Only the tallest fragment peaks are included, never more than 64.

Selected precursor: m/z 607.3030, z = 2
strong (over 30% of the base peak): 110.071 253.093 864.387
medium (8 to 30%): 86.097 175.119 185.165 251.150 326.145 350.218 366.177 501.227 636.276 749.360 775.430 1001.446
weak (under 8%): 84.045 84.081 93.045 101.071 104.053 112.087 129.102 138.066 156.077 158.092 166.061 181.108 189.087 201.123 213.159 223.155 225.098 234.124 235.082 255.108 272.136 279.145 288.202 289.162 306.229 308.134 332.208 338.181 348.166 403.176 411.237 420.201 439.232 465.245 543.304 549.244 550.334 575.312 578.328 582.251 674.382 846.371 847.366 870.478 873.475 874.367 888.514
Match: VIHDISEMNR, near certain
PTMs: none; Formula: C50H84N16O17S; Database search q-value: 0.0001; From protein: Phosphoenolpyruvate synthase (ppsA, P23538); Protein positions: 376-385; Species: Escherichia coli; Residues the ladder does not order: V1-I2
Peaks accounted for: [(175.119, "y1"), (289.162, "y2"), (420.201, "y3"), (549.244, "y4"), (636.276, "y5"), (749.360, "y6"), (864.387, "y7"), (1001.446, "y8"), (501.227, "y8(2+)"), (213.159, "b2"), (350.218, "b3"), (465.245, "b4"), (578.328, "b5"), (158.092, "y1-NH3"), (272.136, "y2-NH3"), (403.176, "y3-NH3"), (366.177, "y6-H2O(2+)"), (846.371, "y7-H2O"), (847.366, "y7-NH3"), (332.208, "b3-H2O"), (185.165, "a2"), (550.334, "a5"), (201.123, "int(IS)"), (223.155, "int(IH-CO)"), (225.098, "int(HD-CO)"), (251.150, "int(IH)"), (253.093, "int(HD)"), (84.045, "Imm-E-H2O"), (86.097, "Imm-L/I"), (104.053, "Imm-M"), (110.071, "Imm-H"), (112.087, "Imm-R-NH3")]

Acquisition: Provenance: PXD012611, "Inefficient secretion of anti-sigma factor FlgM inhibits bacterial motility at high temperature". The sample was sourced from Escherichia coli. Sample conditions: run type: fraction series; material: cells; pool: peptides of all growth temperatures (37°C and 42°C); extract: high pH reversed-phase peptide fraction. Cleaved with trypsin. Instrument | Q Exactive.